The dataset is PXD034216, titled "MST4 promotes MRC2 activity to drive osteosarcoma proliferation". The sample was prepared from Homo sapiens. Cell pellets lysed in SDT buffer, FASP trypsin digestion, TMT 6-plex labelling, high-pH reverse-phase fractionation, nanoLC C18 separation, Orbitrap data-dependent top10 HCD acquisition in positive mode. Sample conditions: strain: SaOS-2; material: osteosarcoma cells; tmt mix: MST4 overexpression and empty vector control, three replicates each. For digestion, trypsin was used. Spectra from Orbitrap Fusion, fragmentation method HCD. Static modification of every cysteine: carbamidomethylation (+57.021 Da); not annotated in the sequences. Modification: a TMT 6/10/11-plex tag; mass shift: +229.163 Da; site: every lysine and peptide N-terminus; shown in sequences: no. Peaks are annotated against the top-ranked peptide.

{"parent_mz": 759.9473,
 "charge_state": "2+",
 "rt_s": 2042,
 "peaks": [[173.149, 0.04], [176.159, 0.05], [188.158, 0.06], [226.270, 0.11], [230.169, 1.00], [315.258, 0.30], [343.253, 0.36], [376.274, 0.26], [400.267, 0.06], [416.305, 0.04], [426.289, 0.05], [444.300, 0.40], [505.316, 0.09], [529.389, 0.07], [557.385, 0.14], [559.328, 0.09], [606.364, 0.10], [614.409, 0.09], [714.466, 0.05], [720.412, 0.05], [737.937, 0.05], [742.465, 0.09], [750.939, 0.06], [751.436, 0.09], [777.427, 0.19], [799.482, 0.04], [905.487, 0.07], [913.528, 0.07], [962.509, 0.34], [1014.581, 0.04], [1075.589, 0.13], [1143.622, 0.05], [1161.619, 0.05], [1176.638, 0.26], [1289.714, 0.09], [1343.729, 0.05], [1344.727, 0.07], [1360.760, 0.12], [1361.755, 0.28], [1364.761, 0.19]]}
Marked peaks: tag ion = 230.169; b2 = 444.300; b1 = 343.253; y7 = 962.509; a1 = 315.258; y9 = 1176.638; y1 = 376.274; y5 = 777.427; b3 = 557.385; y8 = 1075.589; y3 = 606.364; precursor-NH3++ = 751.436; y2 = 505.316; b4 = 614.409; b5 = 742.465; y6 = 905.487; a3 = 529.389; b7 = 913.528; precursor-H2O++ = 750.939; y4 = 720.412; b9 = 1143.622; b2-H2O = 426.289; a5 = 714.466; b8 = 1014.581; b6 = 799.482; a2 = 416.305
Best candidate: ITIGQGNTEK
Posterior probability: 0.99
Modified residues: only the fixed ones
Monoisotopic mass: 1517.8819 Da
Error: -1.2 ppm
Share of listed intensity explained: 77%
Organism: Homo sapiens
Observed mass: 1517.880 Da
Order not shown by the fragments: none